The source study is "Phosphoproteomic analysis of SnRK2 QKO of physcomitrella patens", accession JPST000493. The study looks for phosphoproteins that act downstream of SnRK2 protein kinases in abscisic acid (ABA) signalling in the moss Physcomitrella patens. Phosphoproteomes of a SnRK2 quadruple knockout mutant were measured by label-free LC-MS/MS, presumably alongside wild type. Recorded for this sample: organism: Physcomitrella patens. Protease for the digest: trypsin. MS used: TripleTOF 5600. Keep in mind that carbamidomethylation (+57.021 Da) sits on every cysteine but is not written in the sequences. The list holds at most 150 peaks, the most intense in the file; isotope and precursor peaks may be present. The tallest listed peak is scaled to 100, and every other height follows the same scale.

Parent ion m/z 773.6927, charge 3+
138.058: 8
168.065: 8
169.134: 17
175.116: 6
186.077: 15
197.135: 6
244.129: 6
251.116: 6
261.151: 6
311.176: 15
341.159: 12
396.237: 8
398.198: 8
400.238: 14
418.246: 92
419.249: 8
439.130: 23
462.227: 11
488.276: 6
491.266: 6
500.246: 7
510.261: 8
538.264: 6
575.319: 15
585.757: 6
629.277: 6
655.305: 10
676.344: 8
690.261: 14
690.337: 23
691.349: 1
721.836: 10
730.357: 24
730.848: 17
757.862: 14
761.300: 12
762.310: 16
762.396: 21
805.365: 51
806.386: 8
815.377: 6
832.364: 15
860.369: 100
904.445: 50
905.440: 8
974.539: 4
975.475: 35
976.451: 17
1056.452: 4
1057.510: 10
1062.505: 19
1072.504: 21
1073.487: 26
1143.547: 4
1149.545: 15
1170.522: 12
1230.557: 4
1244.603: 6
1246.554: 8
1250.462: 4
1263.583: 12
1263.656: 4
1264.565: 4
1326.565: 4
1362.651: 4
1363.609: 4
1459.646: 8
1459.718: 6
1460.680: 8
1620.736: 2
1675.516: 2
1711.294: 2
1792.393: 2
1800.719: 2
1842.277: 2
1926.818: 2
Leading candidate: DRS(+79.97)PPGAVPVNSSAVDDLTGER
Match confidence: 99%
Alternative assignments: none
Formula: C92H152N29O39P
Monoisotopic mass: 2318.0540 Da
Precursor error: +1.0 ppm
Bond coverage: 15 of 21
Observed mass: 2318.056 Da
Order not fixed by the main ion series: D1-S3, P4-G6, T19-E21
Annotation: 175.116 y1, 341.159 b3-H3PO4, 439.130 b3, 462.227 y4, 575.319 y5, 629.277 b12++, 690.261 b6, 690.337 y6, 721.836 y14-NH3++, 730.357 y14++, 757.862 b15++, 761.300 b7, 762.396 b8-H3PO4, 805.365 y7, 815.377 b16++, 860.369 b8, 904.445 y8, 975.475 y9, 1062.505 y10, 1149.545 y11, 1170.522 b11, 1246.554 y12-NH3, 1263.583 y12, 1326.565 b13-H2O, 1362.651 y13, 1459.718 y14